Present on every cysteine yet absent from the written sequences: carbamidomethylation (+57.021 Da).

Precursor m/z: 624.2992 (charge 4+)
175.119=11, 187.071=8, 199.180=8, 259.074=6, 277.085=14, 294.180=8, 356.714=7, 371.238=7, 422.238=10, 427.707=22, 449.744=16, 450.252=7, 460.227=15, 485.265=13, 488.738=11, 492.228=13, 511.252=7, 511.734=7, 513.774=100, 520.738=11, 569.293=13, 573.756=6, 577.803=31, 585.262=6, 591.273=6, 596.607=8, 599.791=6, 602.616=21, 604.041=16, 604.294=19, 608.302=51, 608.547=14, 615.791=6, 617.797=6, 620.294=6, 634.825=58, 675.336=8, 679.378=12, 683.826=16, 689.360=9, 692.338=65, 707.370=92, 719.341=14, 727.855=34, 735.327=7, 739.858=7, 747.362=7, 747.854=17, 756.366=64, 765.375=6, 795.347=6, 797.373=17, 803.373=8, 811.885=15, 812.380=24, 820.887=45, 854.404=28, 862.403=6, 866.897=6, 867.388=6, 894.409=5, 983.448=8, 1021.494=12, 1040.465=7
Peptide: PPVQGEVM[Oxidation]EGADNQGAGEQGRPVR
Estimated probability: 99%
Next best: none in contention
Modifications: oxidation on M8
Calculated mass: 2493.1666 Da
Precursor mass error: +0.4 ppm
Explained intensity: 75%
Backbone bonds with an ion: 16 of 23
Order taken from the database: P1-V3, G5-E6, G17-E18, Q19-R21, P22-V23
Peak labels:
ion	m/z
y1	175.12
int GE	187.07
int M[Oxidation]E-H2O	259.07
int M[Oxidation]E	277.09
b3	294.18
y6²⁺	356.71
y3	371.24
b4	422.24
y8²⁺	449.74
y9²⁺	485.27
int PVQGE	511.25
y10²⁺	513.77
y11-NH3²⁺	569.29
y11²⁺	577.80
b6-NH3	591.27
y17³⁺	596.61
b6	608.30
y12²⁺	634.83
a7	679.38
y13-NH3²⁺	683.83
b7-H2O	689.36
y13²⁺	692.34
b7	707.37
y14-NH3²⁺	719.34
y14²⁺	727.86
y15-H2O²⁺	747.36
y15-NH3²⁺	747.85
y15²⁺	756.37
y16-H2O²⁺	811.89
y16-NH3²⁺	812.38
y16²⁺	820.89
b8	854.40
y17-CH4SO²⁺	862.40
y17²⁺	894.41
b9	983.45
b10	1040.47

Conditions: Sample species: Homo sapiens. A COFRADIC protocol is applied to enrich ubiquitinated peptides from a native human Jurkat cell lysate and map endogenous ubiquitination sites without tagged ubiquitin or remnant antibodies. A single lysate was processed and its COFRADIC fractions were analysed separately by LC-MS/MS. Conditions of this sample: run type: fraction series; strain: Jurkat; material: cell lysate; extract: ubiquitinated peptides (COFRADIC enrichment); method: Q Exactive. Peptide fragmentation: HCD.